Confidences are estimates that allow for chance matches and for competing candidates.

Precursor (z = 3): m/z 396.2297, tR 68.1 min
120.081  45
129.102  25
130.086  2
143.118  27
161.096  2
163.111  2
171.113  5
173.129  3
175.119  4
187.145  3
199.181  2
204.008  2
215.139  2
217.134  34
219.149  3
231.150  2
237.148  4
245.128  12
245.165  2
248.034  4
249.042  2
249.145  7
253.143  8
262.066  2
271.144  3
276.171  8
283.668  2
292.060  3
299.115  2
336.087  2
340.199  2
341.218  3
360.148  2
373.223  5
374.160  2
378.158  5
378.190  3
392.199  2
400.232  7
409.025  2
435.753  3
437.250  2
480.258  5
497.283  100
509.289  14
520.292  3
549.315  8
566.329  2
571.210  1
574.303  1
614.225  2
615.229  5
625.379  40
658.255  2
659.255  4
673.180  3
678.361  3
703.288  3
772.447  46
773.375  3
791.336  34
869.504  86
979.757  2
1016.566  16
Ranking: {"AVFPFKPPQR": "99%"}
Molecular formula: C58H87N15O12; Calculated monoisotopic mass: 1185.6659 Da; Precursor mass error: +1.2 ppm; Bonds covered: 7 of 9; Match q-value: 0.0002; Protein: MAU2 chromatid cohesion factor homolog (MAU2, Q9Y6X3); Residues: 53-62; Species: Homo sapiens; Precursor neutral mass: 1185.667 Da; Order not shown by the fragments: A1-V2, P8-Q9
Interpreted peaks: 175.119 (y(1)), 400.232 (y(3)), 497.283 (y(4)), 249.145 (y(4)++), 625.379 (y(5)), 772.447 (y(6)), 869.504 (y(7)), 1016.566 (y(8)), 171.113 (b(2)), 480.258 (y(4)-NH3), 143.118 (a(2)), 217.134 (internal FP-CO), 245.128 (internal FP), 276.171 (internal FK), 373.223 (internal PFK), 392.199 (internal FPF), 520.292 (internal FPFK), 120.081 (F immonium)

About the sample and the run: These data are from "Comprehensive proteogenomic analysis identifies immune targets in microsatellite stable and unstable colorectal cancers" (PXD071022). The specimen is from Homo sapiens. A protease was not used on the sample before the peptides were measured. Which instrument? Orbitrap Ascend.